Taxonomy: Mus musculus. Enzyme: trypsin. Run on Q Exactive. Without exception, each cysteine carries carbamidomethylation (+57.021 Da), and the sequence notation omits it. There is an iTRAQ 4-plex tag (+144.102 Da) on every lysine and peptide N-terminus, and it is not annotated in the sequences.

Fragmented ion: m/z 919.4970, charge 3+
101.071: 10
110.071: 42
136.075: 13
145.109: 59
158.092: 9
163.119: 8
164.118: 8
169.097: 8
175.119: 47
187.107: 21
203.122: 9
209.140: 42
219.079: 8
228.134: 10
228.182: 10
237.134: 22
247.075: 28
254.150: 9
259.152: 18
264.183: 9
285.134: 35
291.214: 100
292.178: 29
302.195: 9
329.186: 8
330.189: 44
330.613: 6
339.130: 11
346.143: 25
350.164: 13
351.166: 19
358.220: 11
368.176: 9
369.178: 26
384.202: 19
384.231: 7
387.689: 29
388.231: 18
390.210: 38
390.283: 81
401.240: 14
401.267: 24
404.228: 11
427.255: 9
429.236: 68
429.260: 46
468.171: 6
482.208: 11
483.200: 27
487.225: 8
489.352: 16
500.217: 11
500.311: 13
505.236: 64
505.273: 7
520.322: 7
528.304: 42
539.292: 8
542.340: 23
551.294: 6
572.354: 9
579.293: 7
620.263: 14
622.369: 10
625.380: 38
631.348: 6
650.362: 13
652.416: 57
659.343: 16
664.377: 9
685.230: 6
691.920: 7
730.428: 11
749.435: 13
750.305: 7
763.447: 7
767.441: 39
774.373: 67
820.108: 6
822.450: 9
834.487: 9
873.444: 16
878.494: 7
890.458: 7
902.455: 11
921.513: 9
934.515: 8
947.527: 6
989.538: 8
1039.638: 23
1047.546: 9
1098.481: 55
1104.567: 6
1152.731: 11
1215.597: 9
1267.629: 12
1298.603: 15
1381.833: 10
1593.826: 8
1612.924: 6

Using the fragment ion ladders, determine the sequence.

The neutral mass of the precursor (m/z 919.4970, 3+) is 2755.469 Da.

Starting from water plus a proton (19.018), the y series reads from the C-terminus:
y1 291.214: +272.196 = K(+144.10)
y2 390.283: +99.069 = V
y3 489.352: +99.069 = V
y4 652.416: +163.064 = Y
y5 767.441: +115.025 = D
y6 1039.638: +272.197 = K(+144.10)
y7 1152.731: +113.093 = L/I
y ion 1381.833: +229.102 = a gap (could be Q + T, in either order)
How far from the last y ion to MH+? 1374.64 = a gap (residues unknown)

b series, read from the N-terminus, starting from a proton (1.007):
b1 292.178: +291.171 = F with the terminal +144.10
b2 429.236: +137.058 = H
b3 528.304: +99.068 = V
b4 659.343: +131.039 = M
b5 774.373: +115.030 = D
b6 873.444: +99.071 = V

b 873.444 plus y 1381.833 differs from the neutral mass plus two protons by 502.21 = a gap (residues unknown)

Sequence with mass gaps: FHVMDV[gap 502.21][gap 229.102]LKDYVVK. I and L are not distinguished.

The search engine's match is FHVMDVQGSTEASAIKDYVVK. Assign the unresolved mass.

QGSTE weighs 502.202, for the gap of 502.21.
ASA weighs 229.106, for the gap of 229.102.
Whole peptide: calculated 2755.458 Da, measured 2755.469.

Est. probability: 0.99
Matched peaks:
y1	291.21
y2	390.28
y3	489.35
y4	652.42
y5	767.44
y6	1039.64
y6^2	520.32
y7	1152.73
y10	1381.83
y14^2	878.49
b1	292.18
b2	429.24
b3	528.30
b4	659.34
b5	774.37
b5^2	387.69
b6	873.44
y5-H2O	749.44
a1	264.18
a2	401.24
a3	500.31
a4	631.35
int(VMD)	346.14
int(HVM)	368.18
int(HVMD)	483.20
int(KDY)	551.29
int(AIKD)	572.35
int(KDYV)	650.36
int(IKDY)	664.38
immonium Q	101.07
immonium H	110.07
immonium Y	136.08
intact tag	145.11